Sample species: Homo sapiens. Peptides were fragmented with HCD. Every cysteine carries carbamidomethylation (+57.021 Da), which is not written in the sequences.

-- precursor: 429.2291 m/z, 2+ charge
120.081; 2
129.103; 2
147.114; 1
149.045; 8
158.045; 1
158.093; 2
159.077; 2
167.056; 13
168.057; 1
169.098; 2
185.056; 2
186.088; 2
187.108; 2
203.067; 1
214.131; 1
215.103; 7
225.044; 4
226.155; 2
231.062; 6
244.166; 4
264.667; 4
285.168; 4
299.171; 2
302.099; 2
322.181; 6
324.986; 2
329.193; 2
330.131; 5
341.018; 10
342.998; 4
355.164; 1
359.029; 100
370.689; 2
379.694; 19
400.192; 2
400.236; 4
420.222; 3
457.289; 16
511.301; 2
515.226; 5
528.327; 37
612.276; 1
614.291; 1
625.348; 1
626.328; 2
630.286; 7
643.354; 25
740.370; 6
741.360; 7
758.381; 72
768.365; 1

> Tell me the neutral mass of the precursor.
856.444 Da, where the mass equals 2 times (m/z − 1.00728).

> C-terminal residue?
K, that is, lysine.

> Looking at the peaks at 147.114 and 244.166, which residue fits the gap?
Gap of 97.052 observed, consistent with residue mass 97.053 for proline (P).

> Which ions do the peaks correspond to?
mz,ion
147.114,y1 +K
244.166,y2 +P
457.289,y4 +GR
528.327,y5 +A
264.667,y5++
643.354,y6 +D
322.181,y6++
758.381,y7 +N[Deamidated]
379.694,y7++
215.103,b2 +VN[Deamidated]
330.131,b3 +D
614.291,b6 +AGR
129.103,y1-H2O
226.155,y2-H2O
511.301,y5-NH3
625.348,y6-H2O
626.328,y6-NH3
740.370,y7-H2O
741.360,y7-NH3
370.689,y7-H2O++
187.108,a2
420.222,prec-H2O++
203.067,int N[Deamidated]D-CO
214.131,int GR
231.062,int N[Deamidated]D
285.168,int AGR
302.099,int N[Deamidated]DA
400.192,int DAGR

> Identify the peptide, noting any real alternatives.
VN[Deamidated]DAGRPK (near certain, 99%)